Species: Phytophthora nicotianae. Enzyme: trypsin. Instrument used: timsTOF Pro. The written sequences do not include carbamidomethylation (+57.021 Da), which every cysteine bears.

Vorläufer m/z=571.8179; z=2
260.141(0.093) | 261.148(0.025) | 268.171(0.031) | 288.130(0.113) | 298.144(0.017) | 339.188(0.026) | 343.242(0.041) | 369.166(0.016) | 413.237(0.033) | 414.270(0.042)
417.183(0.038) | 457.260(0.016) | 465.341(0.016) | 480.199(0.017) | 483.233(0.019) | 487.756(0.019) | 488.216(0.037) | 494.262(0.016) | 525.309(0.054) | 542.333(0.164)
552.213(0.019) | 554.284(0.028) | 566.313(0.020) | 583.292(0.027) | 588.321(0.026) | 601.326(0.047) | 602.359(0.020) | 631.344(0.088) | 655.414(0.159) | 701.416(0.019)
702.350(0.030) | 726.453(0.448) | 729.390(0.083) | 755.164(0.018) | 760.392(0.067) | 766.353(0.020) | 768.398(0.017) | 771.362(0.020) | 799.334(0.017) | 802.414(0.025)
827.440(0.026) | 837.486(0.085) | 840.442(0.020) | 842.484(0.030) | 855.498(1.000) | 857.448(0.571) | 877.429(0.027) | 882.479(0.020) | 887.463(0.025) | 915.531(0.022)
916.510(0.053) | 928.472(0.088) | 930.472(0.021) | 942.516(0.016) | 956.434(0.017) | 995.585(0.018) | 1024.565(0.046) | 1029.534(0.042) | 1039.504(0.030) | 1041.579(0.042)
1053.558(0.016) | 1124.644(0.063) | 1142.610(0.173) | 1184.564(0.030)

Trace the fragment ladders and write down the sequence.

The neutral mass of the precursor (m/z 571.8179, 2+) is 1141.621 Da.

y series read C-terminus first; origin at water plus a proton (19.018):
y(n) 414.270: +395.252 = residues not identified by this step
y(n) 542.333: +128.063 = Q
y(n) 655.414: +113.081 = L/I
y(n) 726.453: +71.039 = A
y(n) 855.498: +129.045 = E
y(n) 1041.579: +186.081 = W
Delta mass, final y ion to intact peptide (MH+): 101.05 = T

Series: b; read from: N-terminus; start: a proton (1.007):
b(n) 417.183: +416.176 = residues not identified by this step
b(n) 488.216: +71.033 = A

From these steps alone: TWEALQ<gap 395.252>. Leu and Ile weigh the same, so both are written L.

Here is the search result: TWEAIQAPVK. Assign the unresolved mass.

- APVK: calculated 395.253, observed 395.252
Total: 1141.613 Da calculated, 1141.621 Da from the precursor.

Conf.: very strong
Identified fragments:
260.141  a2
414.270  y4
417.183  b3
488.216  b4
525.309  y5-NH3
542.333  y5
583.292  b5-H2O
655.414  y6
726.453  y7
837.486  y8-H2O
855.498  y8
1041.579  y9